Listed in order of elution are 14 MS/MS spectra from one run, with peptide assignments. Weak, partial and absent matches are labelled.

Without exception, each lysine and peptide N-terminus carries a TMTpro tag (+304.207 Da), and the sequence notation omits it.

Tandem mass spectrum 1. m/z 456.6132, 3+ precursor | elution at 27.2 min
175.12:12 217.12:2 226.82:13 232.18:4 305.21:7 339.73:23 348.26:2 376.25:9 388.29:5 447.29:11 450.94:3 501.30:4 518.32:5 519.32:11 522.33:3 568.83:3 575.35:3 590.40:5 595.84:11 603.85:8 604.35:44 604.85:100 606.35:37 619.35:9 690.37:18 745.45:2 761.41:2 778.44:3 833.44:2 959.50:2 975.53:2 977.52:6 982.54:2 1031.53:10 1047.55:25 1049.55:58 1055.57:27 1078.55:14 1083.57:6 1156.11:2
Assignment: AAQDAKR
Certainty: probable
Matched peaks:
175.12 12 y(1)
217.12 2 ?
226.82 13 ?
232.18 4 ?
305.21 7 cleaved tag
339.73 23 y(3)²⁺
348.26 2 a(1)
376.25 9 b(1)
388.29 5 ?
447.29 11 b(2)
450.94 3 precursor-NH3³⁺
501.30 4 ?
518.32 5 ?
519.32 11 ?
522.33 3 ?
568.83 3 ?
575.35 3 b(3)
590.40 5 y(2)-NH3
595.84 11 ?
603.85 8 ?
604.35 44 ?
604.85 100 ?
606.35 37 ?
619.35 9 ?
690.37 18 b(4)
745.45 2 ?
761.41 2 b(5)
778.44 3 ?
833.44 2 ?
959.50 2 ?
975.53 2 ?
977.52 6 ?
982.54 2 ?
1031.53 10 ?
1047.55 25 ?
1049.55 58 ?
1055.57 27 ?
1078.55 14 ?
1083.57 6 ?
1156.11 2 ?

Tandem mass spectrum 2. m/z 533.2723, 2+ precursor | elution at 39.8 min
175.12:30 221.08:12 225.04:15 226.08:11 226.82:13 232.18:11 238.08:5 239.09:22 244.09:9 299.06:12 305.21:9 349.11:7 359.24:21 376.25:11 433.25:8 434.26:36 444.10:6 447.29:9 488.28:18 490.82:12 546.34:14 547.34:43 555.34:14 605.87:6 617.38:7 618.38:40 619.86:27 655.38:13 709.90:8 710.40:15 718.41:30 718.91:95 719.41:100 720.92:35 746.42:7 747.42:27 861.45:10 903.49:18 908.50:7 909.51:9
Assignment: ELAENEG
Certainty: possible
Matched peaks:
175.12 30 ?
221.08 12 ?
225.04 15 ?
226.08 11 ?
226.82 13 ?
232.18 11 ?
238.08 5 ?
239.09 22 ?
244.09 9 ?
299.06 12 ?
305.21 9 cleaved tag
349.11 7 ?
359.24 21 ?
376.25 11 ?
433.25 8 ?
434.26 36 b(1)
444.10 6 ?
447.29 9 ?
488.28 18 ?
490.82 12 ?
546.34 14 ?
547.34 43 b(2)
555.34 14 ?
605.87 6 ?
617.38 7 ?
618.38 40 b(3)
619.86 27 ?
655.38 13 ?
709.90 8 ?
710.40 15 ?
718.41 30 ?
718.91 95 ?
719.41 100 ?
720.92 35 ?
746.42 7 ?
747.42 27 b(4)
861.45 10 ?
903.49 18 ?
908.50 7 ?
909.51 9 ?

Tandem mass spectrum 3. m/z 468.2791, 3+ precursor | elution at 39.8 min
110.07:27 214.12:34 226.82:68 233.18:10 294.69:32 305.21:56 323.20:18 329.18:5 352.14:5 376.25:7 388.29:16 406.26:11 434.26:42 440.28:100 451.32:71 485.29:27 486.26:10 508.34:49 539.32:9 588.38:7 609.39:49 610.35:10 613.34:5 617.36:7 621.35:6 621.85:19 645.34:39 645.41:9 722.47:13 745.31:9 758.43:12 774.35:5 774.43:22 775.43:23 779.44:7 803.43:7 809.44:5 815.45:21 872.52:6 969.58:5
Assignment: EPGGLGHK
Certainty: confident
Matched peaks:
110.07 27 imm. H
214.12 34 ?
226.82 68 ?
233.18 10 ?
294.69 32 y(2)²⁺
305.21 56 cleaved tag
323.20 18 y(3)²⁺
329.18 5 ?
352.14 5 ?
376.25 7 ?
388.29 16 ?
406.26 11 a(1)
434.26 42 b(1)
440.28 100 ?
451.32 71 y(1)
485.29 27 y(7)²⁺
486.26 10 ?
508.34 49 ?
539.32 9 ?
588.38 7 y(2)
609.39 49 ?
610.35 10 ?
613.34 5 ?
617.36 7 a(4)
621.35 6 ?
621.85 19 ?
645.34 39 b(4)
645.41 9 y(3)
722.47 13 ?
745.31 9 ?
758.43 12 b(5)
774.35 5 ?
774.43 22 ?
775.43 23 ?
779.44 7 ?
803.43 7 ?
809.44 5 ?
815.45 21 b(6)
872.52 6 y(6)
969.58 5 y(7)

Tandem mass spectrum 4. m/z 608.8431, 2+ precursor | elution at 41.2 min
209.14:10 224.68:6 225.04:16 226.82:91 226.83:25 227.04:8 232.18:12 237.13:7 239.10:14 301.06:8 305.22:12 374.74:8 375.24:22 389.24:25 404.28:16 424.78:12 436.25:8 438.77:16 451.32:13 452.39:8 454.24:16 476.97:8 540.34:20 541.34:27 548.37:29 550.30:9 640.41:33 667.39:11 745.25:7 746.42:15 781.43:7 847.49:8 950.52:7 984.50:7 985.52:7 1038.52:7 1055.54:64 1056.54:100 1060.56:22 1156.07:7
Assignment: MNPVPAQR
Certainty: possible
Matched peaks:
209.14 10 ?
224.68 6 ?
225.04 16 ?
226.82 91 ?
226.83 25 ?
227.04 8 ?
232.18 12 ?
237.13 7 ?
239.10 14 ?
301.06 8 ?
305.22 12 cleaved tag
374.74 8 ?
375.24 22 ?
389.24 25 ?
404.28 16 ?
424.78 12 ?
436.25 8 b(1)
438.77 16 ?
451.32 13 ?
452.39 8 ?
454.24 16 y(4)-NH3
476.97 8 ?
540.34 20 ?
541.34 27 ?
548.37 29 ?
550.30 9 b(2)
640.41 33 ?
667.39 11 y(6)
745.25 7 ?
746.42 15 b(4)
781.43 7 y(7)
847.49 8 ?
950.52 7 ?
984.50 7 ?
985.52 7 ?
1038.52 7 ?
1055.54 64 ?
1056.54 100 ?
1060.56 22 ?
1156.07 7 ?

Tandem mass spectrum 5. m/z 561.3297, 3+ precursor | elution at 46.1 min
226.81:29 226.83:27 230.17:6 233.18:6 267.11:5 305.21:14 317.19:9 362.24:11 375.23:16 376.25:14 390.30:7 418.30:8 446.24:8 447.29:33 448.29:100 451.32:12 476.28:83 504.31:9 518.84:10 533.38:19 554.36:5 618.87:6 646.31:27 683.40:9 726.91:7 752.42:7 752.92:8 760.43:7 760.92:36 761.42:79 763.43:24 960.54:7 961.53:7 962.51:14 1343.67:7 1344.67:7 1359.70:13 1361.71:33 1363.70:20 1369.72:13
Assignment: IKADAEEAAR
Certainty: probable
Matched peaks:
226.81 29 ?
226.83 27 ?
230.17 6 ?
233.18 6 ?
267.11 5 ?
305.21 14 cleaved tag
317.19 9 y(3)
362.24 11 ?
375.23 16 ?
376.25 14 ?
390.30 7 a(1)
418.30 8 b(1)
446.24 8 y(4)
447.29 33 ?
448.29 100 ?
451.32 12 ?
476.28 83 ?
504.31 9 ?
518.84 10 b(4)²⁺
533.38 19 ?
554.36 5 b(5)²⁺
618.87 6 b(6)²⁺
646.31 27 y(6)
683.40 9 b(7)²⁺
726.91 7 ?
752.42 7 ?
752.92 8 ?
760.43 7 ?
760.92 36 ?
761.42 79 ?
763.43 24 ?
960.54 7 ?
961.53 7 ?
962.51 14 ?
1343.67 7 ?
1344.67 7 ?
1359.70 13 ?
1361.71 33 ?
1363.70 20 ?
1369.72 13 ?

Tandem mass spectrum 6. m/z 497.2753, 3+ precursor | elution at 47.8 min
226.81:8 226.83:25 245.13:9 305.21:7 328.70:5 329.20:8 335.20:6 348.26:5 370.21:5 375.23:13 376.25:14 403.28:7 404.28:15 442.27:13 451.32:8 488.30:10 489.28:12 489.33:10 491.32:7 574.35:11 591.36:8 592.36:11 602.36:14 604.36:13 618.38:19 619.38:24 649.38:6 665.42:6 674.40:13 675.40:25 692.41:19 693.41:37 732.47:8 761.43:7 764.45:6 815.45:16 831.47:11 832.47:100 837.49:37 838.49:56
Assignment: AIDM(ox)HISNLR
Certainty: probable
Matched peaks:
226.81 8 ?
226.83 25 ?
245.13 9 ?
305.21 7 cleaved tag
328.70 5 ?
329.20 8 ?
335.20 6 ?
348.26 5 a(1)
370.21 5 y(6)²⁺
375.23 13 ?
376.25 14 b(1)
403.28 7 ?
404.28 15 ?
442.27 13 ?
451.32 8 ?
488.30 10 ?
489.28 12 y(4)
489.33 10 b(2)
491.32 7 ?
574.35 11 ?
591.36 8 ?
592.36 11 ?
602.36 14 y(5)
604.36 13 b(3)
618.38 19 ?
619.38 24 ?
649.38 6 ?
665.42 6 ?
674.40 13 ?
675.40 25 ?
692.41 19 ?
693.41 37 ?
732.47 8 ?
761.43 7 ?
764.45 6 ?
815.45 16 ?
831.47 11 ?
832.47 100 ?
837.49 37 ?
838.49 56 ?

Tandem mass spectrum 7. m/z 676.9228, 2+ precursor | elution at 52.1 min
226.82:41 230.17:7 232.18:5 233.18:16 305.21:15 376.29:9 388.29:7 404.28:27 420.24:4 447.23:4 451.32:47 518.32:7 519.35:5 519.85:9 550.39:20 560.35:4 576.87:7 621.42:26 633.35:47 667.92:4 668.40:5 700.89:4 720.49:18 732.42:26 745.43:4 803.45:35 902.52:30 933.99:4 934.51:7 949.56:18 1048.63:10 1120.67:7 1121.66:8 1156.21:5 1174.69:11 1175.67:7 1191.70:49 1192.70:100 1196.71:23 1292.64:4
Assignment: VNDVAVK
Certainty: probable
Matched peaks:
226.82 41 ?
230.17 7 ?
232.18 5 ?
233.18 16 ?
305.21 15 cleaved tag
376.29 9 a(1)
388.29 7 ?
404.28 27 b(1)
420.24 4 ?
447.23 4 ?
451.32 47 y(1)
518.32 7 b(2)
519.35 5 ?
519.85 9 ?
550.39 20 y(2)
560.35 4 ?
576.87 7 ?
621.42 26 y(3)
633.35 47 b(3)
667.92 4 precursor-H2O²⁺
668.40 5 precursor-NH3²⁺
700.89 4 ?
720.49 18 y(4)
732.42 26 b(4)
745.43 4 ?
803.45 35 b(5)
902.52 30 b(6)
933.99 4 ?
934.51 7 ?
949.56 18 y(6)
1048.63 10 ?
1120.67 7 ?
1121.66 8 ?
1156.21 5 ?
1174.69 11 ?
1175.67 7 ?
1191.70 49 ?
1192.70 100 ?
1196.71 23 ?
1292.64 4 ?

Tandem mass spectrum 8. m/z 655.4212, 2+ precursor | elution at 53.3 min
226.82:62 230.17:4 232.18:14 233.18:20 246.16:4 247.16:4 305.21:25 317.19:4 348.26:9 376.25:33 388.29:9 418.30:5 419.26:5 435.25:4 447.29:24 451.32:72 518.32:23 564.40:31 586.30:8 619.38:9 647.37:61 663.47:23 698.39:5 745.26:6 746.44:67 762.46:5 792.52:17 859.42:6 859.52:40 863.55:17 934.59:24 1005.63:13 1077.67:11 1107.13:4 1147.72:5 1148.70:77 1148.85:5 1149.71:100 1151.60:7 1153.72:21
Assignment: AAAEVIK
Certainty: probable
Matched peaks:
226.82 62 ?
230.17 4 ?
232.18 14 ?
233.18 20 ?
246.16 4 ?
247.16 4 ?
305.21 25 cleaved tag
317.19 4 ?
348.26 9 a(1)
376.25 33 b(1)
388.29 9 ?
418.30 5 ?
419.26 5 ?
435.25 4 ?
447.29 24 b(2)
451.32 72 y(1)
518.32 23 b(3)
564.40 31 y(2)
586.30 8 ?
619.38 9 a(4)
647.37 61 b(4)
663.47 23 y(3)
698.39 5 ?
745.26 6 ?
746.44 67 b(5)
762.46 5 ?
792.52 17 y(4)
859.42 6 ?
859.52 40 b(6)
863.55 17 y(5)
934.59 24 y(6)
1005.63 13 ?
1077.67 11 ?
1107.13 4 ?
1147.72 5 ?
1148.70 77 ?
1148.85 5 ?
1149.71 100 ?
1151.60 7 ?
1153.72 21 ?

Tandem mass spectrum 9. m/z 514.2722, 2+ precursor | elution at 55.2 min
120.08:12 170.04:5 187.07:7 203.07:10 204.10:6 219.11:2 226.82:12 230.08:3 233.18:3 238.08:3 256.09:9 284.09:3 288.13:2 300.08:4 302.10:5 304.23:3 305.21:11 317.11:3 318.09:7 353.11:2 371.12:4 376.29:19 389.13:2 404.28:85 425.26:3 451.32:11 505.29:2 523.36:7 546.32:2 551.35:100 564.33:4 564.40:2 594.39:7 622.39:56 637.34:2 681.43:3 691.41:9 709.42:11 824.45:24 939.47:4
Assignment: VFASDNA
Certainty: possible
Matched peaks:
120.08 12 imm. F
170.04 5 ?
187.07 7 y(2)-NH3
203.07 10 internal SD
204.10 6 y(2)
219.11 2 internal FA
226.82 12 ?
230.08 3 internal DN
233.18 3 ?
238.08 3 ?
256.09 9 ?
284.09 3 ?
288.13 2 ?
300.08 4 ?
302.10 5 y(3)-NH3
304.23 3 ?
305.21 11 cleaved tag
317.11 3 internal SDN
318.09 7 ?
353.11 2 ?
371.12 4 ?
376.29 19 a(1)
389.13 2 y(4)-NH3
404.28 85 b(1)
425.26 3 ?
451.32 11 ?
505.29 2 ?
523.36 7 a(2)
546.32 2 ?
551.35 100 b(2)
564.33 4 ?
564.40 2 ?
594.39 7 a(3)
622.39 56 b(3)
637.34 2 ?
681.43 3 a(4)
691.41 9 b(4)-H2O
709.42 11 b(4)
824.45 24 b(5)
939.47 4 ?

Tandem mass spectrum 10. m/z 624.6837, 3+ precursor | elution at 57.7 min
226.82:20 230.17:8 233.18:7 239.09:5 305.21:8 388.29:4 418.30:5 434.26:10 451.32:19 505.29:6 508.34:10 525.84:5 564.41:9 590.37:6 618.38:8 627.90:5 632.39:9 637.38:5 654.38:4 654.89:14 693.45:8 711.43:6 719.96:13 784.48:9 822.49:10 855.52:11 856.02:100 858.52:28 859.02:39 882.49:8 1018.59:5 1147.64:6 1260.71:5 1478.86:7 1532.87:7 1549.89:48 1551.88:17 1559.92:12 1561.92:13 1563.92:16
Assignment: IVDYSPQQEGK
Certainty: probable
Matched peaks:
226.82 20 ?
230.17 8 ?
233.18 7 ?
239.09 5 ?
305.21 8 cleaved tag
388.29 4 ?
418.30 5 b(1)
434.26 10 ?
451.32 19 y(1)
505.29 6 ?
508.34 10 y(2)
525.84 5 ?
564.41 9 ?
590.37 6 ?
618.38 8 ?
627.90 5 ?
632.39 9 b(3)
637.38 5 y(3)
654.38 4 ?
654.89 14 ?
693.45 8 ?
711.43 6 ?
719.96 13 ?
784.48 9 ?
822.49 10 ?
855.52 11 ?
856.02 100 ?
858.52 28 ?
859.02 39 ?
882.49 8 b(5)
1018.59 5 ?
1147.64 6 ?
1260.71 5 ?
1478.86 7 ?
1532.87 7 ?
1549.89 48 ?
1551.88 17 ?
1559.92 12 ?
1561.92 13 ?
1563.92 16 ?

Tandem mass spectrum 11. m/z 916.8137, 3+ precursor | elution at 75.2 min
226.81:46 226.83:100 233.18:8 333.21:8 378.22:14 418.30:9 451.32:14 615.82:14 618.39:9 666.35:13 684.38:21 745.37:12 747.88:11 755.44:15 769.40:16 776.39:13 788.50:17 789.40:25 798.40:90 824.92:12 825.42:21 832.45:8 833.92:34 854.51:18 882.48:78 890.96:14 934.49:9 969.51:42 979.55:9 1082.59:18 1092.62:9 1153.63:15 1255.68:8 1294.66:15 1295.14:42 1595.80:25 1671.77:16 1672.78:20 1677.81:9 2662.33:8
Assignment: WRDELPETYTALSPTPLNNAR
Certainty: probable
Matched peaks:
226.81 46 ?
226.83 100 ?
233.18 8 ?
333.21 8 ?
378.22 14 ?
418.30 9 ?
451.32 14 ?
615.82 14 b(7)²⁺
618.39 9 ?
666.35 13 b(8)²⁺
684.38 21 y(6)
745.37 12 ?
747.88 11 b(9)²⁺
755.44 15 ?
769.40 16 ?
776.39 13 ?
788.50 17 ?
789.40 25 b(10)-H2O²⁺
798.40 90 b(10)²⁺
824.92 12 b(11)-H2O²⁺
825.42 21 b(11)-NH3²⁺
832.45 8 ?
833.92 34 b(11)²⁺
854.51 18 ?
882.48 78 y(8)
890.96 14 ?
934.49 9 ?
969.51 42 y(9)
979.55 9 ?
1082.59 18 y(10)
1092.62 9 ?
1153.63 15 y(11)
1255.68 8 ?
1294.66 15 ?
1295.14 42 ?
1595.80 25 b(10)
1671.77 16 ?
1672.78 20 ?
1677.81 9 ?
2662.33 8 ?

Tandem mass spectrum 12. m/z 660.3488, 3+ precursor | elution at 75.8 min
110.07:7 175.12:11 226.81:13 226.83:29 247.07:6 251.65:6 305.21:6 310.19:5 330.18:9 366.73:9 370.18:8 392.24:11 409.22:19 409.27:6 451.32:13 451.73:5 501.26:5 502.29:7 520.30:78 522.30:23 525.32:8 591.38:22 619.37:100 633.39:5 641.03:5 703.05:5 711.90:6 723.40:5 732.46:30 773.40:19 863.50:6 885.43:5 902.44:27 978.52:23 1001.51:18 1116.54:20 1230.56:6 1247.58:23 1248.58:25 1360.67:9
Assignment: SQVIMDVENHLYAR
Certainty: likely
Alternatives: SQVIMDVENHIYAR, unlikely
I/L variants: identical fragment masses.
Matched peaks for the first candidate:
110.07 7 imm. H
175.12 11 y(1)
226.81 13 ?
226.83 29 ?
247.07 6 internal MD
251.65 6 ?
305.21 6 cleaved tag
310.19 5 ?
330.18 9 y(5)²⁺
366.73 9 ?
370.18 8 ?
392.24 11 b(1)
409.22 19 y(3)
409.27 6 ?
451.32 13 ?
451.73 5 y(7)²⁺
501.26 5 y(8)²⁺
502.29 7 b(2)-H2O
520.30 78 b(2)
522.30 23 y(4)
525.32 8 ?
591.38 22 a(3)
619.37 100 b(3)
633.39 5 ?
641.03 5 ?
703.05 5 ?
711.90 6 ?
723.40 5 ?
732.46 30 b(4)
773.40 19 y(6)
863.50 6 b(5)
885.43 5 ?
902.44 27 y(7)
978.52 23 b(6)
1001.51 18 y(8)
1116.54 20 y(9)
1230.56 6 y(10)-NH3
1247.58 23 y(10)
1248.58 25 y(10) iso1
1360.67 9 y(11)

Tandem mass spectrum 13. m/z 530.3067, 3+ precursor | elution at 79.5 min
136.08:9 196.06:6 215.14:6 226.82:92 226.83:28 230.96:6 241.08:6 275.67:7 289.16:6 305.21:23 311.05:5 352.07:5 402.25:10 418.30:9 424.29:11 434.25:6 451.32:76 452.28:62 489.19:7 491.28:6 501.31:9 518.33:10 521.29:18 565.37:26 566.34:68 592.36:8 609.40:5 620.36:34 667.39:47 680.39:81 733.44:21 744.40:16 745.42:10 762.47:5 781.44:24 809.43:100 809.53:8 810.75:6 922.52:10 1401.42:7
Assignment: FIDELTDK
Certainty: confident
Matched peaks:
136.08 9 ?
196.06 6 ?
215.14 6 internal LT
226.82 92 ?
226.83 28 ?
230.96 6 ?
241.08 6 ?
275.67 7 ?
289.16 6 ?
305.21 23 cleaved tag
311.05 5 ?
352.07 5 ?
402.25 10 ?
418.30 9 ?
424.29 11 a(1)
434.25 6 ?
451.32 76 y(1)
452.28 62 b(1)
489.19 7 ?
491.28 6 ?
501.31 9 ?
518.33 10 ?
521.29 18 ?
565.37 26 b(2)
566.34 68 y(2)
592.36 8 ?
609.40 5 ?
620.36 34 ?
667.39 47 y(3)
680.39 81 b(3)
733.44 21 ?
744.40 16 ?
745.42 10 ?
762.47 5 y(4)-H2O
781.44 24 a(4)
809.43 100 b(4)
809.53 8 ?
810.75 6 ?
922.52 10 b(5)
1401.42 7 ?

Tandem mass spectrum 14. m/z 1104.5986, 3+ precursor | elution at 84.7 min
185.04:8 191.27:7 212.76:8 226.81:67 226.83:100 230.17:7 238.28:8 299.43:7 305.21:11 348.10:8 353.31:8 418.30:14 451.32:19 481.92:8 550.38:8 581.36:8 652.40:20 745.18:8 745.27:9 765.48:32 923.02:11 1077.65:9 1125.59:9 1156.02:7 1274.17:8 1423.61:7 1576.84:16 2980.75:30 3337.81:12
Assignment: IYALPEMSEEDGYKVADLEVK
Certainty: probable
Matched peaks:
185.04 8 ?
191.27 7 ?
212.76 8 ?
226.81 67 ?
226.83 100 ?
230.17 7 ?
238.28 8 ?
299.43 7 ?
305.21 11 cleaved tag
348.10 8 ?
353.31 8 ?
418.30 14 b(1)
451.32 19 y(1)
481.92 8 ?
550.38 8 y(2)
581.36 8 b(2)
652.40 20 b(3)
745.18 8 ?
745.27 9 ?
765.48 32 b(4)
923.02 11 y(11)²⁺
1077.65 9 y(7)
1125.59 9 ?
1156.02 7 ?
1274.17 8 y(17)²⁺
1423.61 7 ?
1576.84 16 ?
2980.75 30 ?
3337.81 12 ?

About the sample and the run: Proteins were subjected to digestion with trypsin. The peptides were measured on Orbitrap Fusion Lumos.